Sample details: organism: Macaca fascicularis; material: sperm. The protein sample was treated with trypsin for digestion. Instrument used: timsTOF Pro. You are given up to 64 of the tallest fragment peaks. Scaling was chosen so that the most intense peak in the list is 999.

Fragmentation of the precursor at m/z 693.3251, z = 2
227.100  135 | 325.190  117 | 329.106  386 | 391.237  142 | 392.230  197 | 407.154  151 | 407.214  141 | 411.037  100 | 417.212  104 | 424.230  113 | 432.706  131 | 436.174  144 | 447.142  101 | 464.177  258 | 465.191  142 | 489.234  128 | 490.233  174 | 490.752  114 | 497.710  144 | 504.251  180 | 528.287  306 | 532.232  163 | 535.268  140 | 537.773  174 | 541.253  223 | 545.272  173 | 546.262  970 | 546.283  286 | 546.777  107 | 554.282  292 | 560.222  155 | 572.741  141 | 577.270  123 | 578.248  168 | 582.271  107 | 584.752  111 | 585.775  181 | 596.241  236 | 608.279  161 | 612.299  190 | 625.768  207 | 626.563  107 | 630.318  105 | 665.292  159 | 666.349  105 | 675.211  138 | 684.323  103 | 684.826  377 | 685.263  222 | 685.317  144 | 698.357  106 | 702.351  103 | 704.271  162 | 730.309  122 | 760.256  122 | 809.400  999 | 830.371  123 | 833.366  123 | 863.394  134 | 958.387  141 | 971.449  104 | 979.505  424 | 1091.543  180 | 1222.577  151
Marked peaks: 391.237 y3 | 528.287 y4 | 809.400 y7 | 979.505 y9 | 554.282 y10^2 | 1222.577 y11 | 407.154 b3 | 464.177 b4 | 577.270 b5 | 545.272 y10-18^2 | 447.142 b4-17 | 560.222 b5-17 | 704.271 b7-17 | 684.323 precursor-18^2 | 684.826 precursor-17^2
Candidates:
1. YDQGISGHHLMK	firm
Modified residues: none; Calculated mass: 1384.6558 Da; Share of listed intensity explained: 32%; Cleavage: one end was not made by the enzyme